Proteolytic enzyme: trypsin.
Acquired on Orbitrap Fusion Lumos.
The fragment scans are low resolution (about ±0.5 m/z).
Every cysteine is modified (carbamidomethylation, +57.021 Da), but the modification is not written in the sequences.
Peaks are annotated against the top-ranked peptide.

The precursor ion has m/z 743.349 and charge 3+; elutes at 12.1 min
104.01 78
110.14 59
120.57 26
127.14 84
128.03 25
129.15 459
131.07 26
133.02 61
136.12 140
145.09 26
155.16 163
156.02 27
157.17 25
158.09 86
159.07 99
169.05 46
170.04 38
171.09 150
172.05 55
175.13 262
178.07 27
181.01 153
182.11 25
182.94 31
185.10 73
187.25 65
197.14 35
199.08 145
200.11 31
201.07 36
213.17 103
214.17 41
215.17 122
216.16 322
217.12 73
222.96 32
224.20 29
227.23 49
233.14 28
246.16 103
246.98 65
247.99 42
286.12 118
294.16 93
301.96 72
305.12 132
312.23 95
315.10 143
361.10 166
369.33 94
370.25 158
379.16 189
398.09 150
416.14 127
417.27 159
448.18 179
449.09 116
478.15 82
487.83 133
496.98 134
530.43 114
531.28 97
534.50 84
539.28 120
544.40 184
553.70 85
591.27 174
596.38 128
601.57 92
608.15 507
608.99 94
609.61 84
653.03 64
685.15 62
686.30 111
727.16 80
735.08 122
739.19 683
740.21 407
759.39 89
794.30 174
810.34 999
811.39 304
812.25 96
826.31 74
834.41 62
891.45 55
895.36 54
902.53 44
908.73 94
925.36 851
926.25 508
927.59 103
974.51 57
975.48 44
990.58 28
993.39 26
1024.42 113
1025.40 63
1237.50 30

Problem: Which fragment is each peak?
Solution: 175.13 (y1), 448.18 (y3), 608.15 (y4), 739.19 (y5), 370.25 (y5++), 810.34 (y6), 925.36 (y7), 1024.42 (y8), 216.16 (b2), 379.16 (b3), 794.30 (b7), 891.45 (b8), 496.98 (b9++), 158.09 (y1-NH3), 759.39 (y13-H2O++), 199.08 (b2-NH3), 487.83 (b9-H2O++), 544.40 (b10-H2O++), 104.01 (imm M), 136.12 (imm Y), 608.99 (y4 13C), 740.21 (y5 13C), 811.39 (y6 13C), 926.25 (y7 13C), 1025.40 (y8 13C)

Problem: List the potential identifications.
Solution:
1. SKYPGCTPTIVVDAMCCLR (0.99)

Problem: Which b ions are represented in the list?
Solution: b2, b3, b7, b8 and b9.

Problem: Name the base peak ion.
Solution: m/z 810.34 is labelled y6, which refers to the last 6 residues (AMCCLR), charge 1+.

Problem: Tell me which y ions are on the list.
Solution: y1, y3, y4, y5, y6, y7 and y8.

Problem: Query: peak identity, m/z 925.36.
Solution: m/z 925.36 corresponds to y7, i.e. the last 7 residues (DAMCCLR), charge 1+.